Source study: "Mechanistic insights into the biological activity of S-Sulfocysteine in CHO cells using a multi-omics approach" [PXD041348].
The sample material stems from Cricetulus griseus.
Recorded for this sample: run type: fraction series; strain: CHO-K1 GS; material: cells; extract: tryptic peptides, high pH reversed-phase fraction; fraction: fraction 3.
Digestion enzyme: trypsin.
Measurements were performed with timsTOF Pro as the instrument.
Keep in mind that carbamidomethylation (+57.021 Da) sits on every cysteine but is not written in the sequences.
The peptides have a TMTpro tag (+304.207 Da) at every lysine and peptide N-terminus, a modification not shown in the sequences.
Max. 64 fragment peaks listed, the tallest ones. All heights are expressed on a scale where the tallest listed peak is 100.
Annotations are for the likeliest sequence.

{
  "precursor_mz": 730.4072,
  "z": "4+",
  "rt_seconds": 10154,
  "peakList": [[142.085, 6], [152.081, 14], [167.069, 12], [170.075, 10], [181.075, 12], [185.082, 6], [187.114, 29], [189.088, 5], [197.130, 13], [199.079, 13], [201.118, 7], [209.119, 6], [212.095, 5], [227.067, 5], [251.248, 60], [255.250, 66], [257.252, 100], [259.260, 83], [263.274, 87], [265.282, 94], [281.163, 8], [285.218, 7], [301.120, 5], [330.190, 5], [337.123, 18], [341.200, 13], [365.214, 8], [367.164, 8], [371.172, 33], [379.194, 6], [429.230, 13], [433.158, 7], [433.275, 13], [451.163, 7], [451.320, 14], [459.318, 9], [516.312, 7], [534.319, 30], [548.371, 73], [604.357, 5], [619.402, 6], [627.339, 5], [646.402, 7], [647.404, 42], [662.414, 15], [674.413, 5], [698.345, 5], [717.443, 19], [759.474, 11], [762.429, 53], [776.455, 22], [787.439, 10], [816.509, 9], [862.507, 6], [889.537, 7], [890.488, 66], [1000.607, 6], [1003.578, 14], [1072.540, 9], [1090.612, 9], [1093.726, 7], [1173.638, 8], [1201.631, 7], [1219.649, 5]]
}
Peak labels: 451.320 is y1 +K; 548.371 is y2 +P; 662.414 is y3 +N; 776.455 is y4 +N; 889.537 is y5 +L; 433.275 is b1 +Q; 534.319 is b2 +T; 647.404 is b3 +L; 762.429 is b4 +D; 890.488 is b5 +Q; 1003.578 is b6 +L; 1090.612 is b7 +S; 1219.649 is b8 +E; 516.312 is b2-H2O; 1201.631 is b8-H2O; 619.402 is a3
Possible identities:
1. QTLDQLSEIGQDVGQLLNNPK, 99%
Modified residues: only the fixed ones; Formula: C114[13C]14H214N30[15N]4O42; Calculated mass: 2917.6006 Da; Error: -0.3 ppm; Explained intensity: 30%; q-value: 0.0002; Order not fixed by the main ion series: I9-L16